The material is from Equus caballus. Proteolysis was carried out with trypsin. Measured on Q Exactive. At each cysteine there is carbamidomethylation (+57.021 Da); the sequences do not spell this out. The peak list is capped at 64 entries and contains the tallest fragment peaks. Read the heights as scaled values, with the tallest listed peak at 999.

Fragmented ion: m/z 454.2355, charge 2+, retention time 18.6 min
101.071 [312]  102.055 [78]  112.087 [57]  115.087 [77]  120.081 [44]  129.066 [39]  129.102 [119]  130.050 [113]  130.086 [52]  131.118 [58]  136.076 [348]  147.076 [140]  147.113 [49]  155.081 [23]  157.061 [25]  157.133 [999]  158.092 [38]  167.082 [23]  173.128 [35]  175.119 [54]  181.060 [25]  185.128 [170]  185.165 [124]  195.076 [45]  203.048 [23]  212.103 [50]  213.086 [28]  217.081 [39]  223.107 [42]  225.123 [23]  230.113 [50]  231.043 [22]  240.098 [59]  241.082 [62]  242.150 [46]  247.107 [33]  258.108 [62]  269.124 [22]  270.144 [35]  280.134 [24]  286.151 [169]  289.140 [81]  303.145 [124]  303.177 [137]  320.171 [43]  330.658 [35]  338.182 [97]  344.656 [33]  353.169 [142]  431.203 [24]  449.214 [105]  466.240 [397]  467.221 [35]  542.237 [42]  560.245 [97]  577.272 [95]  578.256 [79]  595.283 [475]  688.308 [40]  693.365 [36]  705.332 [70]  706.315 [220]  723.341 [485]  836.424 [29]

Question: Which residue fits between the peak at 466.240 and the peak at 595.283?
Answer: It works out to 129.043, which fits glutamate (E) (residue mass 129.043).

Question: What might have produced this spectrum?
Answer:
1. ALQEYRQ 99%

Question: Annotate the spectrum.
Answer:
mz,ion
147.076,y1
303.177,y2
466.240,y3
595.283,y4
723.341,y5
836.424,y6
185.128,b2
129.066,y1-H2O
130.050,y1-NH3
286.151,y2-NH3
449.214,y3-NH3
577.272,y4-H2O
578.256,y4-NH3
289.140,y4-H2O²⁺
705.332,y5-H2O
706.315,y5-NH3
353.169,y5-H2O²⁺
157.133,a2
230.113,int. QE-CO
240.098,int. QE-H2O
242.150,int. LQ
258.108,int. QE
320.171,int. YR
101.071,imm. Q
102.055,imm. E
112.087,imm. R-NH3
136.076,imm. Y

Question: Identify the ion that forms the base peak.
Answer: The ion a2 accounts for m/z 157.133: the first 2 residues (AL), charge 1+, minus CO.

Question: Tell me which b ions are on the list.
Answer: b2.